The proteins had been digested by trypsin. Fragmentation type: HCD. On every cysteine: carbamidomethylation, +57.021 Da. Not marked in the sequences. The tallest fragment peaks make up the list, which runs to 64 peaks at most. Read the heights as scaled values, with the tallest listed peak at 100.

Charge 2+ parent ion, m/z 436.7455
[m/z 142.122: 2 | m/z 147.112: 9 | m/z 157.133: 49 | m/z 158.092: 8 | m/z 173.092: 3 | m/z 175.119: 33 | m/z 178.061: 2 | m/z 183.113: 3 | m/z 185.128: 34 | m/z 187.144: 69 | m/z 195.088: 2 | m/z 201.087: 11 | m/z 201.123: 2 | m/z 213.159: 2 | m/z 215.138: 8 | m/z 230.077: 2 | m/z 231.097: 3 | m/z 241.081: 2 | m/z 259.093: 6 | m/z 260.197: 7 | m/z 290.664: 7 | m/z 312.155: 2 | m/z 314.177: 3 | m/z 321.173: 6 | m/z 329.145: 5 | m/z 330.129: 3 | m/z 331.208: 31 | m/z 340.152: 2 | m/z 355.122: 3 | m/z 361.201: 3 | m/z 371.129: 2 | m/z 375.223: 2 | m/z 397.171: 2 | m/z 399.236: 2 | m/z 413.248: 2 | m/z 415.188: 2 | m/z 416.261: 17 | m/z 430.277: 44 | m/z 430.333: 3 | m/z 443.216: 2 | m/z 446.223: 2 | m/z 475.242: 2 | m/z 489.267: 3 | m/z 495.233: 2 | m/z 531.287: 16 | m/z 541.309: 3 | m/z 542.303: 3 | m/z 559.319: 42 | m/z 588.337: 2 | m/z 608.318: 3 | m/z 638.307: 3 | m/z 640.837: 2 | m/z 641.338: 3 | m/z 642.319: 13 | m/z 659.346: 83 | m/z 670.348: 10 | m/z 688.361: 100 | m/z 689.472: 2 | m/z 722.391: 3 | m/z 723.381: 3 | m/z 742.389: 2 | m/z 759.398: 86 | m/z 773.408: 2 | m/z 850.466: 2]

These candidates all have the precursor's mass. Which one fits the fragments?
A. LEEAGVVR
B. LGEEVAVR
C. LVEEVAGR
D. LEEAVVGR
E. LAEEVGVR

Candidate E. Compare the matched b and y ions: 4 for A, 2 for B, 5 for C, 6 for D and 8 for E.

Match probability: 0.99
Fragment ions: 688.361: y6; 759.398: y7; 157.133: a2; 430.277: y4; 559.319: y5; 185.128: b2; 175.119: y1; 331.208: y3; 201.087: int. AE; 670.348: y6-H2O; 158.092: y1-NH3; 259.093: int. EE; 541.309: y5-H2O; 173.092: int. AE-CO; 330.129: int. AEE; 231.097: int. EE-CO; 241.081: int. EE-H2O; 413.248: y4-NH3; 443.216: b4